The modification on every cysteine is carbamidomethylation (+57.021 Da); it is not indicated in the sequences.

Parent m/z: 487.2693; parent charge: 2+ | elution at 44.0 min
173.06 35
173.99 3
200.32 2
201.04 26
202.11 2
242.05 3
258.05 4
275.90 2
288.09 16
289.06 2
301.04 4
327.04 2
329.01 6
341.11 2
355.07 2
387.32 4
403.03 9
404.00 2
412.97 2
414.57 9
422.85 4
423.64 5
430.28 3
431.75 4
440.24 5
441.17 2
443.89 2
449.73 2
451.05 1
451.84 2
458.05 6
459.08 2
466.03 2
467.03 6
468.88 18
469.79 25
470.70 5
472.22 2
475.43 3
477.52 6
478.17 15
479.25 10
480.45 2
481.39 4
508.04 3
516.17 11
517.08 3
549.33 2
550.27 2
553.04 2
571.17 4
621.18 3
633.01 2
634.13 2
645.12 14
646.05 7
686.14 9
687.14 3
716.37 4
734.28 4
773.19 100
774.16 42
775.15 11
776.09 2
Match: SIGAELDLR
Estimated confidence: firm
Elemental formula: C41H72N12O15
Calculated mass: 972.5240 Da
Error: +0.0 ppm
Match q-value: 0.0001
Precursor neutral mass: 972.524 Da
Peak assignments: {"a2": 173.06, "b2": 201.04, "b3": 258.05, "y2": 288.09, "a4": 301.04, "b4": 329.01, "y3": 403.03, "y3 13C": 404.00, "b5": 458.05, "b5 13C": 459.08, "precursor-H2O^2": 478.17, "y4": 516.17, "y4 13C": 517.08, "b6": 571.17, "y5": 645.12, "y5 13C": 646.05, "b7": 686.14, "b7 13C": 687.14, "y7": 773.19, "y7 13C": 774.16}

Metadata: The digestion used trypsin. Ion dissociation was performed by CID. Fragment m/z values are accurate only to about 0.5.